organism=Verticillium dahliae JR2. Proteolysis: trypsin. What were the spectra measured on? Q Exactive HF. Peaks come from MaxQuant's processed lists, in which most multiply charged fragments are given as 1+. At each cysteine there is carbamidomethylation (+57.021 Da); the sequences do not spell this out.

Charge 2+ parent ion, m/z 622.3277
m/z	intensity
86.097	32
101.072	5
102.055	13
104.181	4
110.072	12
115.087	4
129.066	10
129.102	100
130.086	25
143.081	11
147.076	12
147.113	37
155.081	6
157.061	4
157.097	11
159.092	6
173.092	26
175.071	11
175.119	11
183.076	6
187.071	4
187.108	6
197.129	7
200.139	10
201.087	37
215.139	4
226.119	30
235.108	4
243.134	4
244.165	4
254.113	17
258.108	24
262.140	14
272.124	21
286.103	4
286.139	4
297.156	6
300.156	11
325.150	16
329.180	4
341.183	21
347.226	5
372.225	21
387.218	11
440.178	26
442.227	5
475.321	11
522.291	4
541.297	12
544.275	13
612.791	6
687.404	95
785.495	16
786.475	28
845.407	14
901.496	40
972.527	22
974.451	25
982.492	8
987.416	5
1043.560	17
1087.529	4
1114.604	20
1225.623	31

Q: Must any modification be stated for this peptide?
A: No, nothing to report.

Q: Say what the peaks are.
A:
  129.10 y1-H2O
  687.40 y6
  901.50 y8
  147.11 y1
  201.09 b2
  786.48 y7
  440.18 b5-H2O
  173.09 a2
  130.09 y1-NH3
  258.11 internal-AAD
  972.53 y9
  341.18 internal-PDK
  272.12 b3
  1114.60 y11
  254.11 b3-H2O
  1043.56 y10
  325.15 b4-H2O
  102.06 a1
  541.30 internal-PDKTV
  475.32 y4
  143.08 internal-AA
  197.13 internal-VP
  183.08 b2-H2O
  347.23 y3
  442.23 internal-PDKT
  115.09 internal-AA-CO
  522.29 y10^2+
  286.14 internal-ADV
  187.07 internal-AD

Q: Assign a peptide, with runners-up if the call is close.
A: EAAADVPDKTVK
Posterior probability: 0.99

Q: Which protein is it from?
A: Uncharacterized protein (BJF96_g5188, A0AA44WIU2), residues 113 to 124; number of other genes with the same peptide: 1.